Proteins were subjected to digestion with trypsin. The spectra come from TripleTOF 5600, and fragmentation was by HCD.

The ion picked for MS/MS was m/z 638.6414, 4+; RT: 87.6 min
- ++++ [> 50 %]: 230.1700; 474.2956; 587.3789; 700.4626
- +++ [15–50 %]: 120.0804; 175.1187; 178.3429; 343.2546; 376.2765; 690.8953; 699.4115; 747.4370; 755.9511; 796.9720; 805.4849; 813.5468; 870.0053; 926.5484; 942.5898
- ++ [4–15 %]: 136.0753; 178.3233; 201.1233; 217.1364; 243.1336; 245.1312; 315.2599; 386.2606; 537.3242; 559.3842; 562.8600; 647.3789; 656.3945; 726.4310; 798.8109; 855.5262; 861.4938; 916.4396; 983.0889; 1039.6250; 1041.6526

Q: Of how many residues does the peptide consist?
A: 18 residues long.

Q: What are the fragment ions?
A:
m/z 175.1187: y1 +R
m/z 855.5262: y5
m/z 562.8600: y7(2+) +RL
m/z 699.4115: y10(2+) +SGE
m/z 755.9511: y11(2+) +I
m/z 805.4849: y12(2+) +V
m/z 537.3242: y12(3+)
m/z 870.0053: y13(2+) +E
m/z 926.5484: y14(2+) +L
m/z 983.0889: y15(2+) +L
m/z 1039.6250: y16(2+) +L
m/z 343.2546: b1 +[TMT6plex]-L
m/z 474.2956: b2 +M
m/z 587.3789: b3 +L
m/z 700.4626: b4 +L
m/z 813.5468: b5 +L
m/z 942.5898: b6 +E
m/z 1041.6526: b7 +V
m/z 647.3789: y9-NH3(2+)
m/z 690.8953: y10-NH3(2+)
m/z 747.4370: y11-NH3(2+)
m/z 796.9720: y12-NH3(2+)
m/z 861.4938: y13-NH3(2+)
m/z 315.2599: a1
m/z 559.3842: a3
m/z 201.1233: int(IS)
m/z 217.1364: int(ML-CO)
m/z 243.1336: int(LE)
m/z 245.1312: int(ML)
m/z 230.1700: intact tag

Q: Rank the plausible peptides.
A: [TMT6plex]-LMLLLEVISGERLPK[TMT6plex]PER
Assignment confidence: 0.99